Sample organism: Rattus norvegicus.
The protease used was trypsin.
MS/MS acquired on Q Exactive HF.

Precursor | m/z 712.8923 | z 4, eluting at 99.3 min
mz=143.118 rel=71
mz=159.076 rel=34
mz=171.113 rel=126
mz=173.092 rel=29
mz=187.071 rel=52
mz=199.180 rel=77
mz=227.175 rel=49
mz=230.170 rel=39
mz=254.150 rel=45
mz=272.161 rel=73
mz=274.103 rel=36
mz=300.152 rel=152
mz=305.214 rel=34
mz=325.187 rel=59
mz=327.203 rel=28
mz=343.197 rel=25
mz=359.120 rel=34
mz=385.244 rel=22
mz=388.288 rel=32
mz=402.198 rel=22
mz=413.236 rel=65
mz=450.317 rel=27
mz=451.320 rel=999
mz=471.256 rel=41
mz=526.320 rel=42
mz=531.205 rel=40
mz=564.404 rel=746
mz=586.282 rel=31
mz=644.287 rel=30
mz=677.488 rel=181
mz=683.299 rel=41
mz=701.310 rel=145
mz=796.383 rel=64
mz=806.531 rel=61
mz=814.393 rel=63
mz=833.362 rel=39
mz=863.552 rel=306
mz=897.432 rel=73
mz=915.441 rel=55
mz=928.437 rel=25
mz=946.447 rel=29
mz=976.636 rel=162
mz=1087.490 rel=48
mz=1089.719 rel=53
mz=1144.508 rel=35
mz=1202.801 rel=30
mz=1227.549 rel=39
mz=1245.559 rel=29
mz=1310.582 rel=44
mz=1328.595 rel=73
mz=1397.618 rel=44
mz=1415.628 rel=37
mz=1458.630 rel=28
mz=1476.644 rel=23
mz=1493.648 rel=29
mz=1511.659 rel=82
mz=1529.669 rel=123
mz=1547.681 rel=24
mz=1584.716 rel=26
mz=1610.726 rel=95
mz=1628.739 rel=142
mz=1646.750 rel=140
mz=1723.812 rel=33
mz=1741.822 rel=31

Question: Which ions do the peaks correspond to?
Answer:
451.320,y1+ +K[TMTpro]
564.404,y2+ +L
677.488,y3+ +L
806.531,y4+ +E
863.552,y5+ +G
976.636,y6+ +I
1089.719,y7+ +I
1202.801,y8+ +L
171.113,b2+ +VA
272.161,b3+ +T
343.197,b4+ +A
471.256,b5+ +Q
586.282,b6+ +D
701.310,b7+ +D
814.393,b8+ +I
915.441,b9+ +T
1087.490,b11+ +GD
1144.508,b12+ +G
1245.559,b13+ +T
1547.681,b16+ +TSN
1646.750,b17+ +V
254.150,b3-H2O+
325.187,b4-H2O+
683.299,b7-H2O+
796.383,b8-H2O+
897.432,b9-H2O+
1227.549,b13-H2O+
1328.595,b14-H2O+
1415.628,b15-H2O+
1529.669,b16-H2O+
1628.739,b17-H2O+
1741.822,b18-H2O+
143.118,a2+
159.076,internal TG
173.092,internal AT
187.071,internal GE
199.180,internal LI-CO
227.175,internal LI
274.103,internal TGD
327.203,internal NVL
359.120,internal QDD
402.198,internal TSNV
305.214,whole tag

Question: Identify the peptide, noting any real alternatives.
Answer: VATAQDDITGDGTTSNVLIIGELLK[TMTpro], probability 99%

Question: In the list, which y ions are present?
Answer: y1, y2, y3, y4, y5, y6, y7 and y8.

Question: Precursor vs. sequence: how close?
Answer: Using the theoretical m/z of 712.8923, one obtains an error of 0.0 ppm.